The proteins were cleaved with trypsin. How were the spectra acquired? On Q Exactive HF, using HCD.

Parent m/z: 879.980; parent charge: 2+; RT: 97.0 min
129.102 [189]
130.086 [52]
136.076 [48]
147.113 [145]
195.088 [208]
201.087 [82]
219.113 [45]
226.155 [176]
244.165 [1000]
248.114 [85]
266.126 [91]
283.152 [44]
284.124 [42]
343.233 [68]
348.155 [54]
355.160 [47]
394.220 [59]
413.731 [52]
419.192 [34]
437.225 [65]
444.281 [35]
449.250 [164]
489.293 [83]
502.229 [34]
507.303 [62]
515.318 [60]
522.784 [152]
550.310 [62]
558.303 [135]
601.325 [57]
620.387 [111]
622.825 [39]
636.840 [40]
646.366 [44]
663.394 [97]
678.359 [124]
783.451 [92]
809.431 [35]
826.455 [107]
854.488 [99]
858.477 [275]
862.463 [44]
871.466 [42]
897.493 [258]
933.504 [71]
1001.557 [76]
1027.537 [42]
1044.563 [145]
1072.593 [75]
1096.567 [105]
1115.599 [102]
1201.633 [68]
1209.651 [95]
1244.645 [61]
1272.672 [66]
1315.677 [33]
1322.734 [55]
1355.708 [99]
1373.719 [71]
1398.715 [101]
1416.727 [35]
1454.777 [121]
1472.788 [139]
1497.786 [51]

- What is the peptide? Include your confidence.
  HGAK[Carbamyl]LLYAFAEATVPK (prob. 90%)

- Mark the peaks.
  129.102 (y1-H2O), 130.086 (y1-NH3), 136.076 (immonium Y), 147.113 (y1), 195.088 (b2), 201.087 (int(AE)), 219.113 (int(AF)), 226.155 (y2-H2O), 244.165 (y2), 248.114 (b3-H2O), 266.126 (b3), 343.233 (y3), 348.155 (int(FAE)), 419.192 (int(AFAE)), 437.225 (b4), 444.281 (y4), 449.250 (b8(2+)), 515.318 (y5), 522.784 (b9(2+)), 550.310 (b5), 558.303 (b10(2+)), 622.825 (b11(2+)), 646.366 (b6-NH3), 663.394 (b6), 809.431 (b7-NH3), 826.455 (b7), 862.463 (y8), 871.466 (prec-NH3(2+)), 897.493 (b8), 933.504 (y9), 1027.537 (b9-NH3), 1044.563 (b9), 1096.567 (y10), 1115.599 (b10), 1209.651 (y11), 1244.645 (b11), 1315.677 (b12), 1322.734 (y12), 1398.715 (b13-H2O), 1416.727 (b13), 1497.786 (b14-H2O)